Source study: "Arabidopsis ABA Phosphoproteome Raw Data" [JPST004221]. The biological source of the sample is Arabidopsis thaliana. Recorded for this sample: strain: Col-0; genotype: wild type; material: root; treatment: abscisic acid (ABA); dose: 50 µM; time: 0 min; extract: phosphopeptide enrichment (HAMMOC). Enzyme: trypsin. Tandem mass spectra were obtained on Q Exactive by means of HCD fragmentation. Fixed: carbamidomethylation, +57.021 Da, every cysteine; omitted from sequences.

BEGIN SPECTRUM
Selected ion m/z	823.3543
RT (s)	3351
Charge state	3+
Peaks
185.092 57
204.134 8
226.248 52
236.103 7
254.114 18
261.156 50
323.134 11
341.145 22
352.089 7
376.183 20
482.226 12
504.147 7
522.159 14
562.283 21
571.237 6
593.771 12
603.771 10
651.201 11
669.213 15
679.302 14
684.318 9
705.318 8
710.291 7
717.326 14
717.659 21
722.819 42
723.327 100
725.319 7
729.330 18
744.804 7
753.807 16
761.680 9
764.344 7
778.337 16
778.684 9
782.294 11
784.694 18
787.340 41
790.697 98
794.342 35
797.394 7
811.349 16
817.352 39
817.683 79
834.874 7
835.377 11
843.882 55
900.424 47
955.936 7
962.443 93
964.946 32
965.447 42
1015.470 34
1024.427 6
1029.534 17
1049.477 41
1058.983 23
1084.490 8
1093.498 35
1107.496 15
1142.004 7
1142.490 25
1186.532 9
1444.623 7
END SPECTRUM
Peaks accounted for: 204.134 [y2 +GK], 261.156 [y3 +G], 376.183 [y4 +D], 562.283 [y6 +SV], 764.344 [y8 +SD], 962.443 [y10 +PT], 1049.477 [y11 +S], 1186.532 [y12 +H], 593.771 [y12(2+)], 679.302 [y14(2+) +GN], 1444.623 [y15 +S], 722.819 [y15(2+)], 787.340 [y16(2+) +E], 843.882 [y17(2+) +L], 900.424 [y18(2+) +L], 964.946 [y19(2+) +E], 1015.470 [y20(2+) +T], 1058.983 [y21(2+) +S], 1142.490 [y22(2+) +S[Phospho]], 794.342 [y23(3+) +P], 185.092 [b2 +SP], 352.089 [b3 +S[Phospho]], 669.213 [b6 +STE], 782.294 [b7 +L], 1024.427 [b9 +LE], 710.291 [b13(2+)], 753.807 [b14(2+) +S], 778.337 [y16-H2O(2+)], 834.874 [y17-H2O(2+)], 955.936 [y19-H2O(2+)], 1093.498 [y22-H3PO4(2+)], 254.114 [b3-H3PO4], 341.145 [b4-H3PO4], 522.159 [b5-H2O], 571.237 [b6-H3PO4], 651.201 [b6-H2O], 684.318 [b7-H3PO4], 744.804 [b14-H2O(2+)], 790.697 [parent-H3PO4(3+)], 817.352 [parent-H2O(3+)], 817.683 [parent-NH3(3+)], 835.377 [y17-H2O(2+)+i], 965.447 [y19(2+)+i]
Candidates, best first:
  SPS[Phospho]STELLESGNHSPTSDSVDGGK (prob. 95%)
Mods: phosphorylation on S3
Mass error: +0.9 ppm
Bonds covered: 18 of 23
Measured neutral mass: 2467.041 Da